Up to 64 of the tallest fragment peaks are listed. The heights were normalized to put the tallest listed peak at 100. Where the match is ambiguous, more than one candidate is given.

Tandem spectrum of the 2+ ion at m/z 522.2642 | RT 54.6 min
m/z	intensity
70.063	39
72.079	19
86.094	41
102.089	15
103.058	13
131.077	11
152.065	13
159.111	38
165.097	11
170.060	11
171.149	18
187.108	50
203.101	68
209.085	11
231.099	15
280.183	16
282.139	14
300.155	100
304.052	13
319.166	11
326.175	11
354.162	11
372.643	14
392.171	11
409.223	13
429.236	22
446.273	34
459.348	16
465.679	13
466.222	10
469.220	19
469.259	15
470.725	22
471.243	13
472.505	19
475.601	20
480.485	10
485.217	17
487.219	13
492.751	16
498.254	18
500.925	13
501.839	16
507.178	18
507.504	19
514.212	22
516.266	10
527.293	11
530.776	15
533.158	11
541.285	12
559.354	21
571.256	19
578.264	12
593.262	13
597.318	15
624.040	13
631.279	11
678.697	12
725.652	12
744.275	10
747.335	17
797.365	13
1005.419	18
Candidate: SVELSVEPPS (confidence 0.99)
Modifications: none; Monoisotopic mass: 1042.5183 Da; Error: -4.2 ppm; Share of listed intensity explained: 35%; Backbone bonds with an ion: 5 of 9; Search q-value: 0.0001
Ion assignments: 203.101 (y2); 300.155 (y3); 187.108 (b2); 429.236 (b4); 516.266 (b5); 498.254 (b5-H2O); 597.318 (b6-H2O); 159.111 (a2); 70.063 (immonium P); 72.079 (immonium V); 86.094 (immonium L/I)
Apparently also in the isolation window: KQDM(+15.99)LDEEIASIR [z=3] - 446.273 (y4); 559.354 (y5); 747.335 (b6); 1005.419 (b8)

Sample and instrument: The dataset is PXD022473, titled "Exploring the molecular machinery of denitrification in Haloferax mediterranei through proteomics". In terms of species, the sample is from Haloferax mediterranei ATCC 33500. Recorded for this sample: strain: R-4 (ATCC 33500); material: membrane fraction (detergent micelles); genotype: wild type; treatment: anaerobic with 50 mM nitrate (denitrifying); time: 6 days anaerobic incubation; medium: 20% salt water with 0.5% yeast extract; extract: Triton X-100 solubilised membrane proteins; method: reversed-phase peptide LC, positive ESI QTOF, Auto MS/MS. The proteins had been digested by trypsin. Fragmentation = CID.